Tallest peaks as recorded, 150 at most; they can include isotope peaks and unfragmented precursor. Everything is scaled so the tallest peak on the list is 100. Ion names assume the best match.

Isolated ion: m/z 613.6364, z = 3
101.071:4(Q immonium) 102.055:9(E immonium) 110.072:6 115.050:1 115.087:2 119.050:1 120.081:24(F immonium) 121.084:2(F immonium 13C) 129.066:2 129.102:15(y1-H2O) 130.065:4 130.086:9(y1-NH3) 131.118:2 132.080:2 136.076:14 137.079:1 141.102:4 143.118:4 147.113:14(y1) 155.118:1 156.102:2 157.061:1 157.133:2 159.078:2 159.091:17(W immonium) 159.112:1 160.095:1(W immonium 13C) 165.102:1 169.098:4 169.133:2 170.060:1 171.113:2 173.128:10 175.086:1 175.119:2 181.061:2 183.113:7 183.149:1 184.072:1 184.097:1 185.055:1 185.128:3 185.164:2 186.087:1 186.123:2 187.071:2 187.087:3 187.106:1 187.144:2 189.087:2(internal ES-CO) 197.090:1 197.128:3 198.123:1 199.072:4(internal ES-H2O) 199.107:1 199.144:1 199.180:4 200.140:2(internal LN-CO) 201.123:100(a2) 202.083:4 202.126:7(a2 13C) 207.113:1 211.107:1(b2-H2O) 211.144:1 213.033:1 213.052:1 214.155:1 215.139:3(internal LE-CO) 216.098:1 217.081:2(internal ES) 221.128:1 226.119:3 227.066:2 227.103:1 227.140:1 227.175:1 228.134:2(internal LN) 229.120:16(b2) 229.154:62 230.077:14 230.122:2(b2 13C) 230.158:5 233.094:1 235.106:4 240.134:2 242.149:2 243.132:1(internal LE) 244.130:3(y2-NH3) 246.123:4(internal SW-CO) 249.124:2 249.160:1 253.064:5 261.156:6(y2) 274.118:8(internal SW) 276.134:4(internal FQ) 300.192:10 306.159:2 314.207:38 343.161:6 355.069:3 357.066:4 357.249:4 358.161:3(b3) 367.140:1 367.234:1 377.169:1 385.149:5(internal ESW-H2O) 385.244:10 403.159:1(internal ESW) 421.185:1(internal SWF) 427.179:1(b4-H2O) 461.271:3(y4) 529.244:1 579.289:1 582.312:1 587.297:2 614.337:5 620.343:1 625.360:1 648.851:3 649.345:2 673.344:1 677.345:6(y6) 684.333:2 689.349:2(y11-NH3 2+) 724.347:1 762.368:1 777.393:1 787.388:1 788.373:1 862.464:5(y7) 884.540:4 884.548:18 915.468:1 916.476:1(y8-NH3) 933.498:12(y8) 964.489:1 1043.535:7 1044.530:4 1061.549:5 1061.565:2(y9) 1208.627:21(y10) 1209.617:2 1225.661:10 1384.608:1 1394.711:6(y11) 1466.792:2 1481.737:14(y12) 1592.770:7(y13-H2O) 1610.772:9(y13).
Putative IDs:
  DLESWFQAK(cam)SESLNK	very likely
Mods: carbamidomethylation on K9 | Mass error: +1.5 ppm | Residues whose order the peaks leave open: D1-L2, S10-E11, S12-L13

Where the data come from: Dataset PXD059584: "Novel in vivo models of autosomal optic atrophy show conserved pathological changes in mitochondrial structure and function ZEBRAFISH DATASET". The sample was taken from Danio rerio. Conditions of this sample: material: larval heads. Enzyme used for proteolysis: trypsin. Instrument = Q Exactive. Multiply charged fragments may be listed at their singly charged m/z, since the data were charge-deconvoluted.